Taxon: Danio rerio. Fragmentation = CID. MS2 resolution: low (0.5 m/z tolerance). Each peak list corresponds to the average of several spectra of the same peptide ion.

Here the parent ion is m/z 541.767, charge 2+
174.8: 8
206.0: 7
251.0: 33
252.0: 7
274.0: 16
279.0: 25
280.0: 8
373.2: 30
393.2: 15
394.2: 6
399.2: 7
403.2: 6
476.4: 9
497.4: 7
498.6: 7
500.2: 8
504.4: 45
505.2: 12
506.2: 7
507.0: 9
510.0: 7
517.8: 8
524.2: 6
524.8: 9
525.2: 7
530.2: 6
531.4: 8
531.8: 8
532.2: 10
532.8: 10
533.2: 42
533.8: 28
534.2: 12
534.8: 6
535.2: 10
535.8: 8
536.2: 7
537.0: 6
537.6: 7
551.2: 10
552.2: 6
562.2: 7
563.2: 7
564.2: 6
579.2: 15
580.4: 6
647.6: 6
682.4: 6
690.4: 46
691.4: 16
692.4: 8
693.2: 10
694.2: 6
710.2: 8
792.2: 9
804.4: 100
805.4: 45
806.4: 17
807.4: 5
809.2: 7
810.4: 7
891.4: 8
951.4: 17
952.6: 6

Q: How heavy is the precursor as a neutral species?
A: Result 1081.519 Da; calc: (m/z − 1.00728) × 2.

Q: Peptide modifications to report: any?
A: None to report.

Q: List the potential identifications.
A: MFNWMVVR
Estimated confidence: 0.99

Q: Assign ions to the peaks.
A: y6 at 804.4, y5 at 690.4, y6 13C at 805.4, y4 at 504.4, p-H2O^2 at 533.2, a2 at 251.0, y3 at 373.2, b2 at 279.0, y7 at 951.4, y5 13C at 691.4, y2 at 274.0, b4 at 579.2, b3 at 393.2, y4 13C at 505.2, a4 at 551.2, b5-NH3 at 693.2, b6-NH3 at 792.2, y7^2 at 476.4, b7-NH3 at 891.4, b5 at 710.2, b4-NH3 at 562.2, b6 at 809.2, y7 13C at 952.6

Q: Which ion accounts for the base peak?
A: m/z 804.4 is assigned as y6, that is, the last 6 residues (NWMVVR), charge 1+.

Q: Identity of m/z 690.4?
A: The peak at m/z 690.4 belongs to y5, i.e. the last 5 residues (WMVVR), charge 1+.

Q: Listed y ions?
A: y2, y3, y4, y5, y6 and y7.

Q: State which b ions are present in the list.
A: b2, b3, b4, b5 and b6.